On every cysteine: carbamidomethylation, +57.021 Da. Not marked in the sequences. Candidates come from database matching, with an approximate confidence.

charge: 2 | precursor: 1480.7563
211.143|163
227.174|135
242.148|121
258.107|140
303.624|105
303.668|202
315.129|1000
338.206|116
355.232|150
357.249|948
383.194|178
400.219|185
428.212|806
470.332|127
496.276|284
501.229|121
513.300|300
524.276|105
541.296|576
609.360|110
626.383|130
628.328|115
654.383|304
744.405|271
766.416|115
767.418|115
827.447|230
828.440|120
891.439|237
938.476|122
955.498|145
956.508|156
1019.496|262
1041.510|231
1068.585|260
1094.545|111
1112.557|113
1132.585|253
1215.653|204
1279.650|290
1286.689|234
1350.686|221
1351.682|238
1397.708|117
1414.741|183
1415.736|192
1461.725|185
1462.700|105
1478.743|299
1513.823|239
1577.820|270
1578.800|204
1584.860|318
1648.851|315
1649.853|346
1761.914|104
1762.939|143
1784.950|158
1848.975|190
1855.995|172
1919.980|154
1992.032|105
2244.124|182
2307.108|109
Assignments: 357.249 y3 +PIK, 470.332 y4 +L, 744.405 y6 +CN, 891.439 y7 +M(+15.99), 1019.496 y8 +Q, 1132.585 y9 +L, 1279.650 y10 +F, 1350.686 y11 +A, 1478.743 y12 +Q, 1577.820 y13 +V, 1648.851 y14 +A, 1848.975 y16 +SL, 315.129 b3 +GEQ, 428.212 b4 +I, 541.296 b5 +L, 654.383 b6 +L, 1041.510 b10, 1112.557 b11 +A, 827.447 y7-CH4SO, 955.498 y8-CH4SO, 1068.585 y9-CH4SO, 1215.653 y10-CH4SO, 1286.689 y11-CH4SO, 1414.741 y12-CH4SO, 1461.725 y12-NH3, 1513.823 y13-CH4SO, 1584.860 y14-CH4SO, 1855.995 y17-CH4SO, 1094.545 b11-H2O, 400.219 a4, 513.300 a5, 626.383 a6, 211.143 LP internal, 227.174 IL internal, 242.148 QI internal, 258.107 EQ internal, 355.232 QIL internal, 956.508 y8-CH4SO iso1, 1351.682 y11 iso1, 1415.736 y12-CH4SO iso1, 1649.853 y14 iso1
Candidates, best first:
1) GEQILLSDNAASLAVQAFLQM(+15.99)CNLPIK, almost certain
PTMs: oxidation on M21 | Chemical formula: C129H214N34O41S2 | Precursor error: -5.6 ppm | Explained intensity: 78% | Cleavages seen: 17 of 26 | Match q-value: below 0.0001 | Protein: Metaxin-2 (MTX2, O75431) | Species: Homo sapiens | Observed mass: 2959.498 Da | Order not shown by the fragments: G1-Q3, S7-A10, S12-L13, C22-N23, P25-K27

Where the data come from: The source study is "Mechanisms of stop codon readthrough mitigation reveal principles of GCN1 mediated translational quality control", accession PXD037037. Species in the dataset: Caenorhabditis elegans and Homo sapiens. Cleavage enzyme: trypsin. Precursors were fragmented using HCD; instrument: Q Exactive HF.